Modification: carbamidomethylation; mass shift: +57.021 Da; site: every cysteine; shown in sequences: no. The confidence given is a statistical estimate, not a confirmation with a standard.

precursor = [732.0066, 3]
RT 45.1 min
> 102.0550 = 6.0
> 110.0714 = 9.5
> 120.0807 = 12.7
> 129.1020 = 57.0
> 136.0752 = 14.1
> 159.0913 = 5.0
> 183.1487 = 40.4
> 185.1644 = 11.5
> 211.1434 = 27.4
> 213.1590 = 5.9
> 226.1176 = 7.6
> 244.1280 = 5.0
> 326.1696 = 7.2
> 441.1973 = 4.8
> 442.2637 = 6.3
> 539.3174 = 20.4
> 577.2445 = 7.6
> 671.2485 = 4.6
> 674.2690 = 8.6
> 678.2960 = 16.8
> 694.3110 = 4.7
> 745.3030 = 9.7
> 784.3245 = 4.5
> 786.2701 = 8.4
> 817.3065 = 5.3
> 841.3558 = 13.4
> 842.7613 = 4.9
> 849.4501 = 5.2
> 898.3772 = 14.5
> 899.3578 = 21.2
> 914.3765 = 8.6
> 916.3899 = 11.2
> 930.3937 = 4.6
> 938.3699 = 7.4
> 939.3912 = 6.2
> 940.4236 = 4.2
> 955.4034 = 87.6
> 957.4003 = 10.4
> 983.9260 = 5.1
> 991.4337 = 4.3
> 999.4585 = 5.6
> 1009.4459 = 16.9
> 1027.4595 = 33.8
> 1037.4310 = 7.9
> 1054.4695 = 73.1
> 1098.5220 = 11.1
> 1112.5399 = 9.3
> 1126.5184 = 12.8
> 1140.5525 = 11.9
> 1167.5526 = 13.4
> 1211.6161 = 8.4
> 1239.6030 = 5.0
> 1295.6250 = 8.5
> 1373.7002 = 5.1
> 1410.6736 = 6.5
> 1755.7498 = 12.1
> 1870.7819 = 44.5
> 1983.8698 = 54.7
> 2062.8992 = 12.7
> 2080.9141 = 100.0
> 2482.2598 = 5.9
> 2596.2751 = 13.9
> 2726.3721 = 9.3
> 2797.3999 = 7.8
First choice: LPLDDDDDKIVGGYTCQRN
Conf.: 0.99
Alternative assignments: none
Modified residues: only the fixed ones
Theoretical neutral mass: 2193.0008 Da
Mass error: -1.3 ppm
Bonds covered: 13 of 18
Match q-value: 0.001
Measured neutral mass: 2192.998 Da
Order not shown by the fragments: C16-N19
What each peak is: 577.2445 [y4], 678.2960 [y5], 841.3558 [y6], 898.3772 [y7], 955.4034 [y8], 1054.4695 [y9], 1167.5526 [y10], 1410.6736 [y12], 1755.7498 [y15], 1870.7819 [y16], 1983.8698 [y17], 2080.9141 [y18], 694.3110 [y18+++], 211.1434 [b2], 784.3245 [b7], 899.3578 [b8], 1027.4595 [b9], 1239.6030 [b11], 938.3699 [y8-NH3], 1037.4310 [y9-NH3], 983.9260 [y17-NH3++], 2062.8992 [y18-H2O], 1009.4459 [b9-H2O], 183.1487 [a2], 999.4585 [a9], 1211.6161 [a11], 185.1644 [int(IV-CO)], 213.1590 [int(IV)], 244.1280 [int(DK)], 326.1696 [int(PLD)], 441.1973 [int(PLDD)], 671.2485 [int(PLDDDD)], 136.0752 [imm. Y]

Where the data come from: The sample is from Mus musculus. The study asks whether loss of the imprinted gene neuronatin (Nnat) changes the processing of insulin and other bioactive peptides in the pancreas. Pancreas peptidomes from wild type littermates and Nnat-deficient mice carrying a paternal null allele were compared. Pancreas biopsies (~20 mg) homogenised in 6 M guanidine HCl, acetonitrile precipitation, HLB solid phase extraction, reduction and alkylation; nano LC on Ultimate 3000 with Q Exactive Plus Orbitrap, identification with Peaks against mouse SwissProt. The analysis was done without digesting the sample with a protease.